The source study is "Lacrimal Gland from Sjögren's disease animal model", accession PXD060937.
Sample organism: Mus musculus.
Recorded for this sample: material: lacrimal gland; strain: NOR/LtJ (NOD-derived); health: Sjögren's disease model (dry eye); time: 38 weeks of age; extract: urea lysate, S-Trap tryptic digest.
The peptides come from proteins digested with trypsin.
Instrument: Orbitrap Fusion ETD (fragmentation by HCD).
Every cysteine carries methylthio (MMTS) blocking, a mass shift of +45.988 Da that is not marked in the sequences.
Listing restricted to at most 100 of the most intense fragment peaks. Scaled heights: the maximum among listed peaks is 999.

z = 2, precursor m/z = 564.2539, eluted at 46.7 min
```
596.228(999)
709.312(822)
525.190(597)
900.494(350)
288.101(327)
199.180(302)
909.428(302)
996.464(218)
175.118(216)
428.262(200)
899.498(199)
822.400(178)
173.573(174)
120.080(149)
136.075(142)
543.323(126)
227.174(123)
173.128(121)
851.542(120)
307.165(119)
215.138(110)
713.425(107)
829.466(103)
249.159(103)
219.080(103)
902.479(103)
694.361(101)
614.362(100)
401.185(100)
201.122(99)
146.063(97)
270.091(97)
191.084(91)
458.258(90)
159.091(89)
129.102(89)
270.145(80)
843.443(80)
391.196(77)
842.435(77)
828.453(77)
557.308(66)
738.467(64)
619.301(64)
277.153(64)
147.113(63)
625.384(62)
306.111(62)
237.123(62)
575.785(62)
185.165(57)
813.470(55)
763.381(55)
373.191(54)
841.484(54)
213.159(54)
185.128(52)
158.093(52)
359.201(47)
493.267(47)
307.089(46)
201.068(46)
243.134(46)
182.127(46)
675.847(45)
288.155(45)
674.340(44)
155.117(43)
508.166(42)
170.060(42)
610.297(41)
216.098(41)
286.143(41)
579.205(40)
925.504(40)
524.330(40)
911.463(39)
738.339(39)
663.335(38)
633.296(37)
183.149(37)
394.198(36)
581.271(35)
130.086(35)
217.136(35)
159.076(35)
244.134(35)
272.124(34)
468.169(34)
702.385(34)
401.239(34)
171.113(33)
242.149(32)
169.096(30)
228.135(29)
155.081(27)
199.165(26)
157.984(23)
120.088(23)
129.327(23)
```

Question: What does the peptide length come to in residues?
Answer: The peptide has 11 residues.

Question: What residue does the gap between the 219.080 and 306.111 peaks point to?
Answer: The residue mass of serine (S) is 87.032, which matches the gap of 87.031.

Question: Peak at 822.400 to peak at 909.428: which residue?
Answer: The match is serine (S): gap 87.028, residue mass 87.032.

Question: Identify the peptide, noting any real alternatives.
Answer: MSSILAGGSCR
Match confidence: very strong, 99%

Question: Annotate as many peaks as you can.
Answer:
| m/z | ion |
|---|---|
| 158.093 | y1-NH3+ |
| 173.128 | SI-CO internal |
| 175.118 | y1+ |
| 185.128 | LA internal |
| 191.084 | a2+ |
| 201.068 | b2-H2O+ |
| 201.122 | SI internal |
| 219.080 | b2+ |
| 242.149 | LAG internal |
| 270.145 | SSI-H2O internal |
| 288.101 | b3-H2O+ |
| 288.155 | SSI internal |
| 306.111 | b3+ |
| 307.089 | y2-NH3+ |
| 401.185 | b4-H2O+ |
| 401.239 | SSIL internal |
| 468.169 | y4+ |
| 508.166 | y5-NH3+ |
| 525.190 | y5+ |
| 579.205 | y6-NH3+ |
| 596.228 | y6+ |
| 709.312 | y7+ |
| 822.400 | y8+ |
| 909.428 | y9+ |
| 996.464 | y10+ |
Another precursor seems to contribute: LIADVAPSAIR [z=2] - b2+ 227.174, y5+ 543.323, y6+ 614.362, y7+ 713.425, y8+ 828.453, y9+ 899.498